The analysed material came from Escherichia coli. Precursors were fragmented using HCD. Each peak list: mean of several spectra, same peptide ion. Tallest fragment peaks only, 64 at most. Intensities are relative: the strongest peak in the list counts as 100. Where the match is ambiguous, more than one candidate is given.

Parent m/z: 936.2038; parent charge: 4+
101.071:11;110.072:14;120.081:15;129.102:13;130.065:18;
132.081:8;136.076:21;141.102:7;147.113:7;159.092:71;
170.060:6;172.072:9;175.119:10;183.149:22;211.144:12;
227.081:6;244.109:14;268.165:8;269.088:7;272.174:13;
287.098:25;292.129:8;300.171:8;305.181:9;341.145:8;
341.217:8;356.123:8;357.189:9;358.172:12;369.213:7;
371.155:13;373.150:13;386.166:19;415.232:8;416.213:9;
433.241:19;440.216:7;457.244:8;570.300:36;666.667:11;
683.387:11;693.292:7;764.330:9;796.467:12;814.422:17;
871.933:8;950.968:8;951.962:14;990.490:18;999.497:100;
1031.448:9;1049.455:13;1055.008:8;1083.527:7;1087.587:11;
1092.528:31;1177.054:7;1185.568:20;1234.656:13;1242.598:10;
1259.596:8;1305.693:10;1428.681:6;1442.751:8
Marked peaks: 101.071 is imm(Q) | 110.072 is imm(H) | 120.081 is imm(F) | 129.102 is y1-H2O | 136.076 is imm(Y) | 147.113 is y1 | 159.092 is imm(W) | 172.072 is internal-GN | 183.149 is internal-PI-CO | 211.144 is internal-PI | 244.109 is internal-WG | 268.165 is internal-GPI | 269.088 is b3-H2O | 272.174 is internal-IW-CO | 287.098 is b3 | 292.129 is internal-YQ | 300.171 is internal-IW | 305.181 is y3 | 341.145 is internal-GEPG | 357.189 is internal-IWG | 358.172 is a4 | 369.213 is internal-TGPI | 371.155 is internal-PGTN[+0.9840] | 373.150 is internal-WGE | 386.166 is b4 | 415.232 is y4-H2O | 416.213 is y4-NH3 | 433.241 is y4 | 570.300 is y5 | 666.667 is y18+++ | 683.387 is y6 | 796.467 is y7 | 814.422 is y14++ | 871.933 is y15++ | 950.968 is y17++ | 990.490 is y18-H2O++ | 999.497 is y18++ | 1031.448 is b10-H2O | 1049.455 is b10 | 1055.008 is y19-H2O++ | 1083.527 is y20-H2O++ | 1087.587 is y9 | 1092.528 is y20++ | 1177.054 is y21-NH3++ | 1185.568 is y21++ | 1234.656 is y10 | 1259.596 is b12 | 1305.693 is y11 | 1442.751 is y12
Best hit: N[+0.9840]GNVVDYQTGPIIWGEPGTN[+0.9840]GQHAFYQLIHQGTK (tentative, 60%) / NGN[+0.9840]VVDYQTGPIIWGEPGTN[+0.9840]GQHAFYQLIHQGTK (tentative, 40%)
Same sequence; the site is what is uncertain.
Protein's organism: Escherichia coli